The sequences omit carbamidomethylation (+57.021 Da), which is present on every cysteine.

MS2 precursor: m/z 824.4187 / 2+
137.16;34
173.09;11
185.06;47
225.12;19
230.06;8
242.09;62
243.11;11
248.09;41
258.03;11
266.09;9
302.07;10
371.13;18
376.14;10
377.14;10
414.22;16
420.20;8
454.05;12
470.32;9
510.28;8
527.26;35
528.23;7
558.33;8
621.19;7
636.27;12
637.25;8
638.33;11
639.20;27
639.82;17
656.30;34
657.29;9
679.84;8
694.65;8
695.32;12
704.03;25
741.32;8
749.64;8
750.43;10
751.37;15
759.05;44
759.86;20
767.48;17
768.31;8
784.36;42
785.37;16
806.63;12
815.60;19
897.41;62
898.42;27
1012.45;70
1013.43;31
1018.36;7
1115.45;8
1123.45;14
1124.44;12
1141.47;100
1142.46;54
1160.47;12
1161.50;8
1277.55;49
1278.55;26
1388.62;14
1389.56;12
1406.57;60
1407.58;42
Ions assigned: [(185.06, "y(1) +R(+10)"), (414.22, "y(3) +ND"), (527.26, "y(4) +L"), (656.30, "y(5) +E"), (784.36, "y(6) +Q"), (897.41, "y(7) +L"), (1012.45, "y(8) +D"), (1141.47, "y(9) +E"), (1277.55, "y(10) +K(+8)"), (1406.57, "y(11) +E"), (704.03, "y(11)++"), (242.09, "b(2) +LQ"), (371.13, "b(3) +E"), (636.27, "b(5) +K(+8)E"), (751.37, "b(6) +D"), (376.14, "b(6)++"), (510.28, "y(4)-NH3"), (638.33, "y(5)-H2O"), (1123.45, "y(9)-H2O"), (1388.62, "y(11)-H2O"), (694.65, "y(11)-H2O++"), (225.12, "b(2)-NH3"), (639.20, "y(5)-NH3 or y(10)++"), (815.60, "parent-H2O++"), (528.23, "y(4) iso1"), (657.29, "y(5) iso1"), (785.37, "y(6) iso1"), (898.42, "y(7) iso1"), (1013.43, "y(8) iso1"), (1142.46, "y(9) iso1"), (1278.55, "y(10) iso1"), (1407.58, "y(11) iso1")]
Proposed sequence: LQEK(+8)EDLQELNDR(+10) [0.99]
Mods: a heavy SILAC label on K4 and a heavy SILAC label on R13
Monoisotopic mass: 1646.8230 Da
Error: -0.1 ppm
Protein: Prelamin-A/C (LMNA, P02545)
Species: Homo sapiens
Observed mass: 1646.823 Da
Order not fixed by the main ion series: L1-Q2, N11-D12

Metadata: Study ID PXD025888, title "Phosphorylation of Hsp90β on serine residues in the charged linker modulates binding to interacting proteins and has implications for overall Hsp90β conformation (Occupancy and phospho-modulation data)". Sample species: Homo sapiens. Spectra were acquired on Orbitrap Fusion. Expect fragment mass errors of up to 0.5 m/z.